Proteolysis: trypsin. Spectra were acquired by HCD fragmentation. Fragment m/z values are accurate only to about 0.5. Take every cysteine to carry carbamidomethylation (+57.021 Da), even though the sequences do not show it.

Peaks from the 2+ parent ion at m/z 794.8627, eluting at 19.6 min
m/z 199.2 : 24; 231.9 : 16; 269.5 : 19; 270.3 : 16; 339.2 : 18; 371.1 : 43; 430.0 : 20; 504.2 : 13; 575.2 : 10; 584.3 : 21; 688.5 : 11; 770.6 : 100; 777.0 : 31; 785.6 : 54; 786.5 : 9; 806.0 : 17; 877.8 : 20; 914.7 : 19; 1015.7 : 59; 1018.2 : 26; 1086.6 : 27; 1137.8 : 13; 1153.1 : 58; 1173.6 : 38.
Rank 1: ADTQSATEPQGEQAR
P(correct): 0.90
Mass error: -1.0 ppm
Share of listed intensity explained: 32%
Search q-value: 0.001
Taxon: Deinococcus radiodurans
Peak assignments:
- 1015.7: y9
- 785.6: y7
- 1173.6: y11
- 1086.6: y10 or b11
- 914.7: y8
- 688.5: y6
- 786.5: y7 M+1